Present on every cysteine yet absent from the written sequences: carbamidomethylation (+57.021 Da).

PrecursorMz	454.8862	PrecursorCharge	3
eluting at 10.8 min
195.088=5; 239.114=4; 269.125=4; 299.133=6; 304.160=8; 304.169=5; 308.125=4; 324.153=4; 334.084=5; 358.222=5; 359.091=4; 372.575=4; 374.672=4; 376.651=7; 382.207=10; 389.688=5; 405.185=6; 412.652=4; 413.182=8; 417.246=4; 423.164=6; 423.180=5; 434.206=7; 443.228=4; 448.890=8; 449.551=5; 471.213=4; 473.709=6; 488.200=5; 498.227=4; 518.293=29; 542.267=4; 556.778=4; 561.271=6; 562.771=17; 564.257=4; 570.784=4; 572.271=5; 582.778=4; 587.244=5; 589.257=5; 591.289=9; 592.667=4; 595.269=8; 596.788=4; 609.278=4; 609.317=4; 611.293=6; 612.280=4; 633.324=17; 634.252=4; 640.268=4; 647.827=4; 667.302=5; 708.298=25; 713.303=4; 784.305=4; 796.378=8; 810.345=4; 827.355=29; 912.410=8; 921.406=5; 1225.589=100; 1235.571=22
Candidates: {"HTGRDYDTIER": "99%"}
Calculated mass: 1361.6324 Da
Precursor mass error: +3.2 ppm
Cleavages seen: 7 of 10
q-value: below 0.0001
Source protein: ATP-dependent Clp protease proteolytic subunit (clpP, Q9L7X6)
Location: 165-175
Taxon: Brucella abortus
Order not shown by the fragments: G3-D5, E10-R11
Peak identities:
195.088=5 "?"; 239.114=4 "b2"; 269.125=4 "?"; 299.133=6 "?"; 304.160=8 "y2"; 304.169=5 "?"; 308.125=4 "?"; 324.153=4 "?"; 334.084=5 "?"; 358.222=5 "?"; 359.091=4 "?"; 372.575=4 "?"; 374.672=4 "?"; 376.651=7 "?"; 382.207=10 "?"; 389.688=5 "y6-H2O++"; 405.185=6 "?"; 412.652=4 "?"; 413.182=8 "?"; 417.246=4 "y3"; 423.164=6 "?"; 423.180=5 "b7++"; 434.206=7 "?"; 443.228=4 "?"; 448.890=8 "prec-H2O+++"; 449.551=5 "?"; 471.213=4 "?"; 473.709=6 "b8++"; 488.200=5 "?"; 498.227=4 "?"; 518.293=29 "y4"; 542.267=4 "?"; 556.778=4 "?"; 561.271=6 "?"; 562.771=17 "y9++"; 564.257=4 "?"; 570.784=4 "?"; 572.271=5 "?"; 582.778=4 "?"; 587.244=5 "?"; 589.257=5 "?"; 591.289=9 "?"; 592.667=4 "?"; 595.269=8 "?"; 596.788=4 "?"; 609.278=4 "?"; 609.317=4 "?"; 611.293=6 "?"; 612.280=4 "?"; 633.324=17 "y5"; 634.252=4 "?"; 640.268=4 "?"; 647.827=4 "?"; 667.302=5 "?"; 708.298=25 "?"; 713.303=4 "b6-NH3"; 784.305=4 "?"; 796.378=8 "y6"; 810.345=4 "?"; 827.355=29 "b7-H2O"; 912.410=8 "?"; 921.406=5 "?"; 1225.589=100 "y10"; 1235.571=22 "?"

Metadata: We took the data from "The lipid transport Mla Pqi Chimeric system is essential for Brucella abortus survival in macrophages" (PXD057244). Species: Brucella abortus. Sample details: material: cell lysate; extract: Strep-tag affinity pull-down of MpcA (MagStrep XT beads). Proteins were subjected to digestion with trypsin. The instrument used was timsTOF Pro.